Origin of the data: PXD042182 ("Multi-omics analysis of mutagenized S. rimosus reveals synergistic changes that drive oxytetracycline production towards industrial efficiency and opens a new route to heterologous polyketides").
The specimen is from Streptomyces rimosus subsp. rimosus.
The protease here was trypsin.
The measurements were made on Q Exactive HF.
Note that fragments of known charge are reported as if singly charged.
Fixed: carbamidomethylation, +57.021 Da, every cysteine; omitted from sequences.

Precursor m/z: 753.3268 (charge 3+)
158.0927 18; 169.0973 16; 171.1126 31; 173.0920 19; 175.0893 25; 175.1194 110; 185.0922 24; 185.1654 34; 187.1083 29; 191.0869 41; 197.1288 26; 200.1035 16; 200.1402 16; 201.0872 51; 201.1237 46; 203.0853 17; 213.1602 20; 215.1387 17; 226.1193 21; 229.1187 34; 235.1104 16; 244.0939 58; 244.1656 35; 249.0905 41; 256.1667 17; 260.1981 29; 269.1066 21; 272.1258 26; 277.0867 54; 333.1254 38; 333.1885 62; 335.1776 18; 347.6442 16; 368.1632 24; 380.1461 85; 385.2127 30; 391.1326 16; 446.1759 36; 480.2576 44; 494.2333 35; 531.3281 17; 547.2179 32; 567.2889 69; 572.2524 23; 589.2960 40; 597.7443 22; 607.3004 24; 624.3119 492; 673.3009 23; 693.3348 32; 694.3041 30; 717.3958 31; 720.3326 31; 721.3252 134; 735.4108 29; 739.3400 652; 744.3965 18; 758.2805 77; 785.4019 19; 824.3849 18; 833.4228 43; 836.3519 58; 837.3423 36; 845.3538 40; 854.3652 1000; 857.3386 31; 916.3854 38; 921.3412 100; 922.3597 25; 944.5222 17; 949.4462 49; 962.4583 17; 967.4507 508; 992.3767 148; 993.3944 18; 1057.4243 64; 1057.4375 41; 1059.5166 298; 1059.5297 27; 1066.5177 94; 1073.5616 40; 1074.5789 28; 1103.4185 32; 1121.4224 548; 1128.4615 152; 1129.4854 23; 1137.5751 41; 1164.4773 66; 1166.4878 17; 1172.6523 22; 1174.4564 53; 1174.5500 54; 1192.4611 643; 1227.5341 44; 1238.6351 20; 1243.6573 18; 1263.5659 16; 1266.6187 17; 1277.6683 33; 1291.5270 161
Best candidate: M[Oxidation]ENETHYAEAVIDN[Deamidated]GSFGTR (confident)
Modifications: oxidation on M1 and deamidation on N14
Elemental formula: C94H140N26O37S
Error: -0.3 ppm
Intensity explained: 75%
Protein: Polyribonucleotide nucleotidyltransferase (pnp, A0ABY3YWZ8)
Protein's organism: Streptomyces rimosus
Residues the ladder does not order: M1-E2, E4-H6, G18-T19
Fragment matches:
- y1-NH3, 158.0927
- AV internal, 171.1126
- AE-CO internal, 173.0920
- y1, 175.1194
- VI-CO internal, 185.1654
- AE internal, 201.0872
- ID-CO internal, 201.1237
- VI internal, 213.1602
- ID internal, 229.1187
- YA internal, 235.1104
- EN internal, 244.0939
- a2, 249.0905
- AEA internal, 272.1258
- b2, 277.0867
- y3, 333.1885
- b3, 391.1326
- y4, 480.2576
- y5, 567.2889
- y6, 624.3119
- b12-NH3²⁺, 694.3041
- y7-H2O, 721.3252
- y7, 739.3400
- b6, 758.2805
- y8-H2O, 836.3519
- y8-NH3, 837.3423
- y8, 854.3652
- b7-CH4SO, 857.3386
- b7, 921.3412
- y9-H2O, 949.4462
- y9, 967.4507
- b8, 992.3767
- b9-CH4SO, 1057.4243
- y10, 1066.5177
- b9-H2O, 1103.4185
- b9, 1121.4224
- b10-CH4SO, 1128.4615
- precursor²⁺, 1129.4854
- b10-H2O, 1174.4564
- b10, 1192.4611
- b11-CH4SO, 1227.5341
- b11, 1291.5270